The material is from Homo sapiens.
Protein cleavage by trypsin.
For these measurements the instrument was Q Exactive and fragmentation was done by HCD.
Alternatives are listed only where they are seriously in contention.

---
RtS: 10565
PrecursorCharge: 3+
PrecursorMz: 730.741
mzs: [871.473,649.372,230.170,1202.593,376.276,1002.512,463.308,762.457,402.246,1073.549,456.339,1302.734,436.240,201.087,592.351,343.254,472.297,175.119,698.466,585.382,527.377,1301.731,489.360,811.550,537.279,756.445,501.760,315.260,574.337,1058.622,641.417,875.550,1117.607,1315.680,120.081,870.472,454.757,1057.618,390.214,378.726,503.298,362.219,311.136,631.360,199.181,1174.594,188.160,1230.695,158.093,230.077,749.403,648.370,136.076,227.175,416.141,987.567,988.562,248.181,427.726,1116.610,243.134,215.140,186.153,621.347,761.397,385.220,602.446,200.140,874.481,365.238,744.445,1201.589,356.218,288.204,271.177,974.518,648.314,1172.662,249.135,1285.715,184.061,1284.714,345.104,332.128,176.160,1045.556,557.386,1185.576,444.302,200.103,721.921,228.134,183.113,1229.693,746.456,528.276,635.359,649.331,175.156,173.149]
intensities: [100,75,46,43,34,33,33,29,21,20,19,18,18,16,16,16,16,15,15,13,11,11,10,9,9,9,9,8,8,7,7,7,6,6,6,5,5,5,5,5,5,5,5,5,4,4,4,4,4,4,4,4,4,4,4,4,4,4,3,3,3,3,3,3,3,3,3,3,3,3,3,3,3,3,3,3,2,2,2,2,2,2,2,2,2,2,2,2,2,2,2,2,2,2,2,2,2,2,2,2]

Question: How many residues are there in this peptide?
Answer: A total of 16 residues.

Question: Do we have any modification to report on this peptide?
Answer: Yes, it is modified: a TMT 6/10/11-plex tag on the N-terminus and a TMT 6/10/11-plex tag on K16.

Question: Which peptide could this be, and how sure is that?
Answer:
1) (tmt)-LIANDDMAELLLGESK(tmt) (almost certain)

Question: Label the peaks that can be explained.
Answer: 199.181: int LL-CO, 201.087: int AE, 215.140: int EL-CO, 227.175: int LL, 230.077: int ND, 230.170: intact tag, 243.134: int EL, 315.260: a1, 332.128: int MAE, 343.254: b1, 345.104: int NDD, 356.218: int ELL, 376.276: y1, 416.141: int ANDD, 456.339: b2, 463.308: y2, 527.377: b3, 574.337: y3-H2O, 592.351: y3, 631.360: y4-H2O, 641.417: b4, 649.372: y4, 744.445: y5-H2O, 756.445: b5, 762.457: y5, 871.473: b6, 974.518: a7, 1002.512: b7, 1045.556: a8, 1073.549: b8, 1174.594: a9, 1185.576: b9-NH3, 1202.593: b9, 1301.731: y10-H2O, 1315.680: b10

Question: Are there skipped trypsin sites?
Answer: No site was missed.

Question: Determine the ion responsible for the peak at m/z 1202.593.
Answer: The ion b9 accounts for m/z 1202.593: the first 9 residues (LIANDDMAE), charge 1+.

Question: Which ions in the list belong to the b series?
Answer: b1, b2, b3, b4, b5, b6, b7, b8, b9 and b10.